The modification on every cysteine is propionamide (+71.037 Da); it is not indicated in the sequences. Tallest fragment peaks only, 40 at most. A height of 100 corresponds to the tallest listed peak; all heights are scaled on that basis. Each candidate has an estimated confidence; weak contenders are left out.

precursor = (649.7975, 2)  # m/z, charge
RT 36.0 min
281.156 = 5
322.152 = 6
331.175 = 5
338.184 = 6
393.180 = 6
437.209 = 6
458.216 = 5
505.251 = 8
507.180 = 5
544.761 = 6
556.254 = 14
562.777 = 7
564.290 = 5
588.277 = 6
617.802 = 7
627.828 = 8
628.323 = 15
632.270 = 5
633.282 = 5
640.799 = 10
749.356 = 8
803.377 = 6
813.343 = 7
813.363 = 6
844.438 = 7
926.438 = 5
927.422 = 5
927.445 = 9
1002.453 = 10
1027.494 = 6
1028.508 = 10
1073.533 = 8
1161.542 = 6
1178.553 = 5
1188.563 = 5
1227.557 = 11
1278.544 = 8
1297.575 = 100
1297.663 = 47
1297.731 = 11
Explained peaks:
322.15: y2
556.25: y4
813.36: y6
926.44: y7
1027.49: y8
562.78: y9 2+
749.36: y6-CH4SO
505.25: y8-H2O 2+
617.80: precursor-CH4SO 2+
640.80: precursor-H2O 2+
Hits:
- CPTLEQYAM[+15.9949]R, good, 90%
Mods: oxidation on M9; Formula: C54H87N15O18S2; Calculated mass: 1297.5795 Da; Error: +0.7 ppm; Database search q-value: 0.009; Source protein: T-complex protein 1 subunit epsilon (CCT5, P48643); Residues the ladder does not order: E5-Q6, Y7-A8, M9-R10

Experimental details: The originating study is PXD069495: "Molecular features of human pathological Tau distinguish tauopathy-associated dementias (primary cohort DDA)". Sample from Homo sapiens. Recorded for this sample: material: cerebral cortex; clinical group: chronic traumatic encephalopathy; extract: sarkosyl-insoluble fraction. Digestion: trypsin. Acquisition instrument: timsTOF Pro.